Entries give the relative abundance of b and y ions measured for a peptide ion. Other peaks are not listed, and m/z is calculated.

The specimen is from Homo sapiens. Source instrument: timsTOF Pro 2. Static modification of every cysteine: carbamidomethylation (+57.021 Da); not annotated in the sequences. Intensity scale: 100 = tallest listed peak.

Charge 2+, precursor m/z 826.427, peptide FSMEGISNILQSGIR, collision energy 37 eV
432.257, int 71 (y4+)
552.212, int 37 (b5+)
560.315, int 91 (y5+)
665.296, int 94 (b6+)
673.399, int 100 (y6+)
752.328, int 63 (b7+)
786.483, int 59 (y7+)
900.526, int 57 (y8+)
979.455, int 79 (b9+)
987.558, int 84 (y9+)
1157.664, int 36 (y11+)
1286.706, int 29 (y12+)

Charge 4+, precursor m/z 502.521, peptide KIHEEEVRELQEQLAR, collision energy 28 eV
246.156, int 46 (y2+)
319.169, int 13 (b5++)
359.240, int 96 (y3+)
379.245, int 36 (b3+)
383.690, int 14 (b6++)
429.246, int 10 (y7++)
433.224, int 9 (b7++)
487.299, int 97 (y4+)
493.767, int 22 (y8++)
508.288, int 13 (b4+)
511.275, int 22 (b8++)
571.817, int 33 (y9++)
575.796, int 25 (b9++)
616.341, int 100 (y5+)
621.352, int 25 (y10++)
632.338, int 71 (b10++)
637.330, int 32 (b5+)
685.873, int 25 (y11++)
696.367, int 39 (b11++)
744.400, int 19 (y6+)
750.394, int 34 (y12++)
760.889, int 64 (b12++)
766.373, int 15 (b6+)
814.916, int 22 (y13++)
824.918, int 27 (b13++)
857.484, int 12 (y7+)
865.441, int 5 (b7+)
883.445, int 12 (y14++)
986.527, int 4 (y8+)
1021.543, int 11 (b8+)
1150.585, int 8 (b9+)
1263.669, int 7 (b10+)

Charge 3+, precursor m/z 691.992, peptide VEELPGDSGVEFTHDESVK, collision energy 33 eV
229.118, int 12 (b2+)
333.213, int 13 (y3+)
358.161, int 24 (b3+)
462.256, int 2 (y4+)
471.245, int 20 (b4+)
481.733, int 11 (y8++)
577.283, int 7 (y5+)
624.299, int 19 (y11++)
667.815, int 22 (y12++)
714.342, int 6 (y6+)
725.328, int 9 (y13++)
749.346, int 4 (b14++)
753.839, int 11 (y14++)
802.365, int 100 (y15++)
815.389, int 8 (y7+)
858.907, int 8 (y16++)
884.400, int 8 (b9+)
923.429, int 15 (y17++)
962.458, int 6 (y8+)
964.431, int 16 (b18++)
983.468, int 8 (b10+)
987.950, int 9 (y18++)
1091.500, int 9 (y9+)
1334.622, int 2 (y12+)
1449.649, int 5 (y13+)

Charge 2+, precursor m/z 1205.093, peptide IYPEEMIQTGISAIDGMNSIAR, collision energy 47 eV
277.155, int 88 (b2+)
374.207, int 94 (b3+)
446.272, int 87 (y4+)
503.250, int 72 (b4+)
632.293, int 52 (b5+)
748.377, int 100 (y7+)
763.333, int 65 (b6+)
863.404, int 72 (y8+)
876.417, int 95 (b7+)
976.488, int 55 (y9+)
1004.476, int 61 (b8+)
1047.525, int 59 (y10+)
1105.523, int 49 (b9+)
1134.557, int 30 (y11+)
1162.545, int 12 (b10+)
1247.641, int 66 (y12+)
1275.629, int 34 (b11+)
1304.663, int 54 (y13+)
1362.661, int 75 (b12+)
1533.769, int 24 (y15+)
1546.782, int 67 (b14+)

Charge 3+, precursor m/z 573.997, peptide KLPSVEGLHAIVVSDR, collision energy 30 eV
242.186, int 10 (b2+)
290.146, int 5 (y2+)
339.239, int 2 (b3+)
377.178, int 5 (y3+)
448.751, int 5 (y8++)
476.246, int 4 (y4+)
481.277, int 6 (b9++)
516.795, int 6 (b10++)
525.340, int 3 (b5+)
533.804, int 7 (y10++)
573.338, int 4 (b11++)
575.315, int 7 (y5+)
598.325, int 6 (y11++)
622.872, int 7 (b12++)
647.859, int 6 (y12++)
688.399, int 8 (y6+)
691.375, int 14 (y13++)
711.404, int 3 (b7+)
739.902, int 100 (y14++)
759.436, int 11 (y7+)
796.444, int 4 (y15++)
824.488, int 4 (b8+)
896.495, int 4 (y8+)
961.547, int 2 (b9+)
1009.579, int 2 (y9+)
1032.584, int 1 (b10+)
1066.600, int 5 (y10+)
1195.643, int 3 (y11+)

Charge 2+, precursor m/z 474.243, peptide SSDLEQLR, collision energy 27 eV
288.203, int 29 (y2+)
290.098, int 37 (b3+)
416.262, int 25 (y3+)
532.225, int 17 (b5+)
545.304, int 100 (y4+)
658.388, int 47 (y5+)
773.368, int 26 (b7+)
773.415, int 61 (y6+)
860.447, int 26 (y7+)

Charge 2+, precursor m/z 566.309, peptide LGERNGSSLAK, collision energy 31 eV
456.257, int 34 (b4+)
505.298, int 30 (y5+)
570.299, int 79 (b5+)
627.321, int 31 (b6+)
676.362, int 60 (y7+)
714.353, int 92 (b7+)
801.385, int 69 (b8+)
832.464, int 69 (y8+)
914.469, int 55 (b9+)
961.506, int 16 (y9+)
985.506, int 100 (b10+)
1018.528, int 29 (y10+)

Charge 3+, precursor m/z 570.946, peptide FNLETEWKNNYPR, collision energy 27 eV
262.119, int 29 (b2+)
375.203, int 12 (b3+)
396.212, int 21 (y6++)
435.235, int 13 (y3+)
489.251, int 24 (y7++)
504.245, int 10 (b4+)
524.759, int 43 (b8++)
549.278, int 12 (y4+)
553.773, int 31 (y8++)
604.296, int 45 (y9++)
605.293, int 30 (b5+)
663.321, int 31 (y5+)
668.818, int 49 (y10++)
725.360, int 100 (y11++)
734.336, int 7 (b6+)
782.381, int 43 (y12++)
791.416, int 15 (y6+)
920.415, int 3 (b7+)
977.495, int 7 (y7+)
1048.510, int 6 (b8+)
1106.538, int 18 (y8+)
1207.585, int 6 (y9+)
1336.628, int 18 (y10+)

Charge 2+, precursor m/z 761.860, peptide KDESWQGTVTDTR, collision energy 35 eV
276.167, int 95 (y2+)
646.283, int 100 (b5+)
692.357, int 71 (y6+)
749.379, int 76 (y7+)
877.437, int 49 (y8+)
1150.549, int 35 (y10+)
1247.554, int 83 (b11+)

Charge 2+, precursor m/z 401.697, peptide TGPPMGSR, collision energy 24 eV
319.172, int 21 (y3+)
450.213, int 21 (y4+)
547.266, int 100 (y5+)
628.276, int 6 (b7+)
644.318, int 32 (y6+)
701.340, int 16 (y7+)

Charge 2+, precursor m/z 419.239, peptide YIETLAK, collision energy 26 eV
218.150, int 14 (y2+)
277.155, int 20 (b2+)
331.234, int 16 (y3+)
432.282, int 33 (y4+)
507.245, int 11 (b4+)
561.324, int 96 (y5+)
674.408, int 100 (y6+)
691.366, int 16 (b6+)